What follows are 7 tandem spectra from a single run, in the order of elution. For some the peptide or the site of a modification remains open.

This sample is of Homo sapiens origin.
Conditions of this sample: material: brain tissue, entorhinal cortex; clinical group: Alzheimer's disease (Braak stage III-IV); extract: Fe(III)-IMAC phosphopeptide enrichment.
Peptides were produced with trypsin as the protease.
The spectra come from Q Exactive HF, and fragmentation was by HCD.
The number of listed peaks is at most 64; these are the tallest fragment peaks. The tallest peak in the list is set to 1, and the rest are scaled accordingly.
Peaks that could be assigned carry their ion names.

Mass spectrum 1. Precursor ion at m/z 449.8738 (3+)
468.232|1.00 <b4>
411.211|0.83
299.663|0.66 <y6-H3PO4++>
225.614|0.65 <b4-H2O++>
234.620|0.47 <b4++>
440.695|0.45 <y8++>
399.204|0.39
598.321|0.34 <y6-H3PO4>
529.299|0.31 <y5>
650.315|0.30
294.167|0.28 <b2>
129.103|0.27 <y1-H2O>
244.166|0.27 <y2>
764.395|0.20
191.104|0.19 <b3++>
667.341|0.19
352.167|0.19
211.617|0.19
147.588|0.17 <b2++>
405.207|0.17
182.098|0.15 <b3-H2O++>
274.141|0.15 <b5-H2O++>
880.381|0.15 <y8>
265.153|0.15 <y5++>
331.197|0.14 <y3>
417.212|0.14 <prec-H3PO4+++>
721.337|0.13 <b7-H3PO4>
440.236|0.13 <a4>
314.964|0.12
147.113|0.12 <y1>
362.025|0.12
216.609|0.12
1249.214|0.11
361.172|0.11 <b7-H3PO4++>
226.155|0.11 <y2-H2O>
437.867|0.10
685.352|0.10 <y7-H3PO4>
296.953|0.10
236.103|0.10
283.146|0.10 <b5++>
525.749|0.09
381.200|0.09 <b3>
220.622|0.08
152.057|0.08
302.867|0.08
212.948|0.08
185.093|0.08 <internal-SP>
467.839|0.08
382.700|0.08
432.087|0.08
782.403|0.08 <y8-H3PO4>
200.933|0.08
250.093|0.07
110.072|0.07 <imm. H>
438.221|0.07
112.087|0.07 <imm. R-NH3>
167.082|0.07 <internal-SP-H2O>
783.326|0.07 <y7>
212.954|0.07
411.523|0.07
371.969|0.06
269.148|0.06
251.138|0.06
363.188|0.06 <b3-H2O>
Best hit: RHSSPSS(ph)PTSPK - 0.90; RHSSPS(ph)SPTSPK - 0.05
Formula: C52H87N18O22P | Intensity explained: 62% | From protein: Cyclin-dependent kinase 14 (CDK14, O94921)

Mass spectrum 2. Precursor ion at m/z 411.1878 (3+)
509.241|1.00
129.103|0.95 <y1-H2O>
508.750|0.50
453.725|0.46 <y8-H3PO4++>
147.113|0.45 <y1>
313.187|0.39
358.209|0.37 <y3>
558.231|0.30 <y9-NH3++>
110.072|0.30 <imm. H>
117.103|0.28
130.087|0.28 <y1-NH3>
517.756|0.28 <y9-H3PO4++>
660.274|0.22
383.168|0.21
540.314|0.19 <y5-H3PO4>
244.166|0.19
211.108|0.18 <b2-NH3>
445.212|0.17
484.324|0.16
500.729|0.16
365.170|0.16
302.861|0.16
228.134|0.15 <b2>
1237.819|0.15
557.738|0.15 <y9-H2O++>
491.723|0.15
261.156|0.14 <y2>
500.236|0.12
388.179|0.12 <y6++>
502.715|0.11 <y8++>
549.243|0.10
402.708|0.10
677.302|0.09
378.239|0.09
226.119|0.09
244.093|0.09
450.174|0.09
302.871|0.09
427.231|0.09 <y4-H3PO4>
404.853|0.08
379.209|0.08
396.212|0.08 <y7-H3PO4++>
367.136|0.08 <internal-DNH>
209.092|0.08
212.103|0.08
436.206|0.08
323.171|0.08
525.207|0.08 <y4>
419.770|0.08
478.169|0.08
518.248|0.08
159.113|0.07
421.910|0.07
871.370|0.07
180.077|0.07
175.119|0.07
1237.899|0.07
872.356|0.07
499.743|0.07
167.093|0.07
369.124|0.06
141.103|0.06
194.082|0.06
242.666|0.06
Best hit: VQDNHLS(ph)PNK - 0.99
Formula: C48H79N16O20P | Intensity explained: 43% | From protein: Potassium voltage-gated channel subfamily B member 1 (KCNB1, Q14721)

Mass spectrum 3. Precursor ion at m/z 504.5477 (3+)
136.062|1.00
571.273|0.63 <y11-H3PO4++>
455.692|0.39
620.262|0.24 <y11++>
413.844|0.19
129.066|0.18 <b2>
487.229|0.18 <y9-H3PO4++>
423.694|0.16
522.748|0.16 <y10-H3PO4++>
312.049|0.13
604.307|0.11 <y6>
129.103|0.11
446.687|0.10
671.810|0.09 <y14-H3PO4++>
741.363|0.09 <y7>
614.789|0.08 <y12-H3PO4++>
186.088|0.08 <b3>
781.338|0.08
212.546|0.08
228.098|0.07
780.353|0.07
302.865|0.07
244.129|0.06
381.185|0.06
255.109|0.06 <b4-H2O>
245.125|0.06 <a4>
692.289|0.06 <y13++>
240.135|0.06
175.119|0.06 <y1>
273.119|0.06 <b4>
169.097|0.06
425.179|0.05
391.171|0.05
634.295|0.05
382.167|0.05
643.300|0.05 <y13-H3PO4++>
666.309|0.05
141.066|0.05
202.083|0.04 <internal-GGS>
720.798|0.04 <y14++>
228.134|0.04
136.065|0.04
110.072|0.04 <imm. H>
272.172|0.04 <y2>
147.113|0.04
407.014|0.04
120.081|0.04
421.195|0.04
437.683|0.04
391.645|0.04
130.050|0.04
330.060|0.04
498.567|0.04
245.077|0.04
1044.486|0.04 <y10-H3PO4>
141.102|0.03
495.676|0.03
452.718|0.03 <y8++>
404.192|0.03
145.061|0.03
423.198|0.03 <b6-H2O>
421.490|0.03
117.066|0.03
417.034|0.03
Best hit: AGGSPAS(ph)YHGSTSPR - 0.99
Formula: C59H91N20O25P | Intensity explained: 40%

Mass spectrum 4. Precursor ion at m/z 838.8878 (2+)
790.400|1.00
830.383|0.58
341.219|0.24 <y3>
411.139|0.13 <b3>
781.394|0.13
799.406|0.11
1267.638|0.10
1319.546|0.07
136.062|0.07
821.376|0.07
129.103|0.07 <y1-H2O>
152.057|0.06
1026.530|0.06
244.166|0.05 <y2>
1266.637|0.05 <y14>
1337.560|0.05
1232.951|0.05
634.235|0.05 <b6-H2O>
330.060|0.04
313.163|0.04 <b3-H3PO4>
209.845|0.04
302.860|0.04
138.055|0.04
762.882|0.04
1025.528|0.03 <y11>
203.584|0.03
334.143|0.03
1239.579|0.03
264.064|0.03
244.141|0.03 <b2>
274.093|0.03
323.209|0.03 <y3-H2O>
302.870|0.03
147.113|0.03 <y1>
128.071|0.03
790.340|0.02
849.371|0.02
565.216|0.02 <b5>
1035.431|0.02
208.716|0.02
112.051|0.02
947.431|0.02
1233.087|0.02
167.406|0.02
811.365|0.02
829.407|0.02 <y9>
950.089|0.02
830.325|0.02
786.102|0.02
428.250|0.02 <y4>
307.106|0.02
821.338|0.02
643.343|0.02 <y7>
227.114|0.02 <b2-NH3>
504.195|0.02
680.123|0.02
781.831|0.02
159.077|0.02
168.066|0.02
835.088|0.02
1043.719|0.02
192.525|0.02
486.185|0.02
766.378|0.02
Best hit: SRS(ph)PGSPVGEGTGSPPK - 0.98
Formula: C66H110N21O28P | Intensity explained: 21% | From protein: Alpha-adducin (ADD1, P35611)

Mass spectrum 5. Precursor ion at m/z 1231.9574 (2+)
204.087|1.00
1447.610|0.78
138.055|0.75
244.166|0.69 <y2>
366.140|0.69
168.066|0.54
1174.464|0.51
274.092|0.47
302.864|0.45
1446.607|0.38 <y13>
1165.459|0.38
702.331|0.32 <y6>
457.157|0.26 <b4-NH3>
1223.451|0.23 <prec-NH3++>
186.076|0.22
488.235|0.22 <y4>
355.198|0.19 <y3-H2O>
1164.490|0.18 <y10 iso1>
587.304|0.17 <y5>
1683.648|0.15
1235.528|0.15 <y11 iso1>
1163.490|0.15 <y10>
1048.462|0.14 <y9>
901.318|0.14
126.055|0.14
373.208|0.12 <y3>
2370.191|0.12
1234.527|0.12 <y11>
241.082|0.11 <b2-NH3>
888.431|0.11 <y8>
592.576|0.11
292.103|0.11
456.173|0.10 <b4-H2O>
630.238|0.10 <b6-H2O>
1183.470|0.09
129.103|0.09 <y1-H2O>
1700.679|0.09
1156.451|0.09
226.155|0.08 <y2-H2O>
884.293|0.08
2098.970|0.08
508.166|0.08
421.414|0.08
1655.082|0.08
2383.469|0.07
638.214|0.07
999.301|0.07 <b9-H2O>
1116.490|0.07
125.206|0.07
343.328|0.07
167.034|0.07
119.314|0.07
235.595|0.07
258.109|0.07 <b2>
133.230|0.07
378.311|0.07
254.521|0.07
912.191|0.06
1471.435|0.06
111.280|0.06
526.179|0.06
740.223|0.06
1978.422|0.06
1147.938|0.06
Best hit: QEESSSS(ph)SDPDADC(cam)SVDVDEPK - 0.30; QEESS(ph)SSSDPDADC(cam)SVDVDEPK - 0.25; QEESSS(ph)SSDPDADC(cam)SVDVDEPK - 0.20; QEESSSSS(ph)DPDADC(cam)SVDVDEPK - 0.20
From protein: Ankyrin-2 (ANK2, Q01484)

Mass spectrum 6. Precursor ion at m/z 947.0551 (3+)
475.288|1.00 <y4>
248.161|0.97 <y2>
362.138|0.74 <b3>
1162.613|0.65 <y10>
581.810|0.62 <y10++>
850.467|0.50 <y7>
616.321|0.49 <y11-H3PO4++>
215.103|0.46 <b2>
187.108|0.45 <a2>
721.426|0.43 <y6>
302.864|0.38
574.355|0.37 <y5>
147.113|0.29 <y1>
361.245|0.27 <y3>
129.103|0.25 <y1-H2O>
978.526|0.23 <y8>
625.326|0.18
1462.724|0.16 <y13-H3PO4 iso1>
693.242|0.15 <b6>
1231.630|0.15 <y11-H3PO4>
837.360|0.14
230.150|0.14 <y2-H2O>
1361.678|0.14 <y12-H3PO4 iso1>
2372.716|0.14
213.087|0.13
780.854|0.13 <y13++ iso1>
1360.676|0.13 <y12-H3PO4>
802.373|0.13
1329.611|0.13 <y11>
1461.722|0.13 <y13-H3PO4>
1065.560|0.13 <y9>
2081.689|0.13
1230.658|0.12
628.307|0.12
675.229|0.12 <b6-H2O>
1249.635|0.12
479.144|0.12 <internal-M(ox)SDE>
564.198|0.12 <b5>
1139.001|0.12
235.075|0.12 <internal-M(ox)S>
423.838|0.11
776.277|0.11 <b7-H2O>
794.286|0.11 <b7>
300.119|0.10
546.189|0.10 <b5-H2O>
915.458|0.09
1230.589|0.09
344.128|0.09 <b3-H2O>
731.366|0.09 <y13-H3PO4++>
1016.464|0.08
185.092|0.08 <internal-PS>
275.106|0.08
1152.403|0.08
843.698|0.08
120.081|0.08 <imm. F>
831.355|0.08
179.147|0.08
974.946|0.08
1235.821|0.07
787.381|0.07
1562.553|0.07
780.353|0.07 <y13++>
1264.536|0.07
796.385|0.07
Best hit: DVM(ox)SDETNNEETES(ph)PSQEFVNITK - 0.95
Formula: C112H176N29O53PS | Intensity explained: 77% | From protein: Microtubule-associated protein 1B (MAP1B, P46821)

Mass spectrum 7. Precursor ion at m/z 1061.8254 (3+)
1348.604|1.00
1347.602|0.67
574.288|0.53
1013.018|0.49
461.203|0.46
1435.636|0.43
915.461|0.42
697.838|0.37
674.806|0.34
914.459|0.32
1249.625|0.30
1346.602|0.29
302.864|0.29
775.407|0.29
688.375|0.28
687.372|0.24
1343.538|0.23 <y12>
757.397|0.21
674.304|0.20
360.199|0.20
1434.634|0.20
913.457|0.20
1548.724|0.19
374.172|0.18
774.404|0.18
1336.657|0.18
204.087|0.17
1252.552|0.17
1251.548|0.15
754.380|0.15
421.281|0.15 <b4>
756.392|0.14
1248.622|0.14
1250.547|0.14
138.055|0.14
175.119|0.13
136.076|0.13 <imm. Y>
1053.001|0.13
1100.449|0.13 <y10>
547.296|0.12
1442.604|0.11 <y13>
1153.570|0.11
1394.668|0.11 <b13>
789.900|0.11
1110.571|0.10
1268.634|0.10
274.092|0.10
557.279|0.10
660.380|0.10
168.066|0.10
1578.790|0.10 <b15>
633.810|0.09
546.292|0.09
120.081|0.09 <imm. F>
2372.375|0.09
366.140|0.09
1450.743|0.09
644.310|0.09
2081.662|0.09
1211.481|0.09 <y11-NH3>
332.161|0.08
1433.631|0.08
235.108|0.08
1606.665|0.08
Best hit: LPPLSGPFDNNNQIAYVDQSDSVDSS(ph)PVK - 0.35; LPPLSGPFDNNNQIAYVDQSDSVDS(ph)SPVK - 0.15; LPPLSGPFDNNNQIAYVDQSDS(ph)VDSSPVK - 0.05; other - 0.45